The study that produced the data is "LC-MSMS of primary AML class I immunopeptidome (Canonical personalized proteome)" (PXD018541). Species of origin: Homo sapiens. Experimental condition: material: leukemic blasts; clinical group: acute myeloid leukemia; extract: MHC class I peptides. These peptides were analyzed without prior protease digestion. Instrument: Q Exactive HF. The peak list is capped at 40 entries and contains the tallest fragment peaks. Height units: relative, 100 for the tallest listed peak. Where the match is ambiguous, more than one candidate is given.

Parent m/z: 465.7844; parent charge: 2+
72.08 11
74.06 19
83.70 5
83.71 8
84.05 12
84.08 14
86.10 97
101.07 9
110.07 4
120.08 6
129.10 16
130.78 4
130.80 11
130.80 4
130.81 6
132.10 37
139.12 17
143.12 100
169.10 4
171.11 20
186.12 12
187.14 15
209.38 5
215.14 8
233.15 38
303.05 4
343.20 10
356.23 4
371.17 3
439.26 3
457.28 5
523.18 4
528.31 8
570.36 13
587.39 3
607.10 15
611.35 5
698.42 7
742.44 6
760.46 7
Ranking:
1) GLGKTLQTI	50%
2) GLGKTIQTI	50%
Assignments for the first candidate:
m/z 74.06: immonium T
m/z 84.05: immonium Q-NH3
m/z 84.08: immonium K-NH3
m/z 86.10: immonium L/I
m/z 101.07: immonium Q
m/z 132.10: y1
m/z 143.12: a2
m/z 171.11: b2
m/z 186.12: int GK
m/z 215.14: y2-H2O
m/z 233.15: y2
m/z 343.20: y3-H2O
m/z 356.23: b4
m/z 457.28: b5
m/z 570.36: b6
m/z 698.42: b7
m/z 742.44: y7-H2O
m/z 760.46: y7